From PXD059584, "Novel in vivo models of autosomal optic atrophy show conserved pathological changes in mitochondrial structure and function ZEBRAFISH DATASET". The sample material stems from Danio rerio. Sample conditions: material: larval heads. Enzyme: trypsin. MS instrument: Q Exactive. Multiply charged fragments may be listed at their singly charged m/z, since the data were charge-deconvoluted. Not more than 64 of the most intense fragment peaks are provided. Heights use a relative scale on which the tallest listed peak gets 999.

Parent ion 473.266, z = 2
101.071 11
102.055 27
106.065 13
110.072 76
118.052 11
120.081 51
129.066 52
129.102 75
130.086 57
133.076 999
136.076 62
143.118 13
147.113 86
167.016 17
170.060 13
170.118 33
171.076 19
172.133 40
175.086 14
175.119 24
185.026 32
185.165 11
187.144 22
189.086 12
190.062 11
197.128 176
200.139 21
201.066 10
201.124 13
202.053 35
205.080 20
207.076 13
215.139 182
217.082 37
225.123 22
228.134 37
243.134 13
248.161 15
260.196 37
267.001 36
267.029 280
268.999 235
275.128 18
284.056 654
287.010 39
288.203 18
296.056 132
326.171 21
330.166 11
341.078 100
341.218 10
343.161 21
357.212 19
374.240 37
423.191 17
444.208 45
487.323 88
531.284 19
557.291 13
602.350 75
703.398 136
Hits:
1) EITDLNIK, confident, 99%
Bond coverage: 6 of 7
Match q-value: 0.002
From protein: Troponin 1 (tnni4b.2, Q6IQ92)
Observed mass: 944.517 Da
Residues the ladder does not order: E1-I2
Matched peaks:
a2+ 215.139
y6+ 703.398
y4+ 487.323
y1+ 147.113
y1-H2O+ 129.102
y5+ 602.350
y1-NH3+ 130.086
y2+ 260.196
y3+ 374.240
a1+ 102.055
b2-H2O+ 225.123
b3-H2O+ 326.171
y3-NH3+ 357.212
b2+ 243.134